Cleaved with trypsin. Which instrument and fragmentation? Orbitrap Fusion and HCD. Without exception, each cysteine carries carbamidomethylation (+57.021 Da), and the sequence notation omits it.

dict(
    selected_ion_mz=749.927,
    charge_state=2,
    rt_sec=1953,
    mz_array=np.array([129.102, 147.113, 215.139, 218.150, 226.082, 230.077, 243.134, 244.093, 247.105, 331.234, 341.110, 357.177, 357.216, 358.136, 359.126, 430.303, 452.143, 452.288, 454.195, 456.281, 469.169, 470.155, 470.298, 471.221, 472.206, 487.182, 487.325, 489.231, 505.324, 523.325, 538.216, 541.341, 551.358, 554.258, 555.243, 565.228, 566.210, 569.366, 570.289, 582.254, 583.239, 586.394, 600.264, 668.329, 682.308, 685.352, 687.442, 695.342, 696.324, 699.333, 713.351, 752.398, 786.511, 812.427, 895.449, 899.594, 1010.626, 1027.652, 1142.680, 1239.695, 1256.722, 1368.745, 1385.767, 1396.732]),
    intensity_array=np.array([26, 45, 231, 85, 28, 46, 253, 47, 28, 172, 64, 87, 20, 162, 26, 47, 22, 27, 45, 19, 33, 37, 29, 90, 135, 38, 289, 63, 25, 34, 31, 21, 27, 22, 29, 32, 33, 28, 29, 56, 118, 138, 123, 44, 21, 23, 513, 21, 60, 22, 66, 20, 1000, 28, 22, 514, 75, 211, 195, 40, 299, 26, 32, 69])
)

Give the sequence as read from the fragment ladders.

In neutral form, the 2+ precursor at m/z 749.927 has a mass of 1497.839 Da.

y series (read from the C-terminus; start 19.018, water plus a proton):
y1 147.113: +128.095 = K
y2 218.150: +71.037 = A
y3 331.234: +113.084 = L/I
y4 430.303: +99.069 = V
y5 487.325: +57.022 = G
y6 586.394: +99.069 = V
y7 687.442: +101.048 = T
y8 786.511: +99.069 = V
y9 899.594: +113.083 = L/I
y10 1027.652: +128.058 = Q
y11 1142.680: +115.028 = D
y12 1256.722: +114.042 = N
y13 1385.767: +129.045 = tentatively E
Subtracting the last y ion from MH+: 113.08 = L/I

b series, read from the N-terminus, beginning at a proton (1.007):
b2 243.134: +242.127 = maybe E + L/I, or K + N; order not shown
b3 357.177: +114.043 = N
b4 472.206: +115.029 = D
b5 600.264: +128.058 = Q
b6 713.351: +113.087 = L/I

Reading, N- to C-terminus: L[129.045 Da]NDQLVTVGVLAK (unresolved stretches are given as masses). I and L are not distinguished.

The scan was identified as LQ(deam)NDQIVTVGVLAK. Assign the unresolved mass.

Gap 129.045 -> Q(deam) (129.043)
Its calculated mass is 1497.840 Da, and the precursor gives 1497.839.

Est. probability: 99%
Explained peaks: 147.113 y1+; 218.150 y2+; 331.234 y3+; 430.303 y4+; 487.325 y5+; 586.394 y6+; 687.442 y7+; 786.511 y8+; 899.594 y9+; 1027.652 y10+; 1142.680 y11+; 1256.722 y12+; 1385.767 y13+; 243.134 b2+; 357.177 b3+; 472.206 b4+; 600.264 b5+; 713.351 b6+; 129.102 y1-H2O+; 470.298 y5-NH3+; 569.366 y6-NH3+; 1010.626 y10-NH3+; 505.324 y10-H2O++; 1239.695 y12-NH3+; 1368.745 y13-NH3+; 454.195 b4-H2O+; 582.254 b5-H2O+; 583.239 b5-NH3+; 695.342 b6-H2O+; 696.324 b6-NH3+; 895.449 b8-H2O+; 215.139 a2+; 685.352 a6+; 230.077 internal ND; 244.093 internal Q(deam)N; 357.216 internal VTVG; 358.136 internal NDQ; 471.221 internal NDQI; 487.182 internal Q(deam)NDQ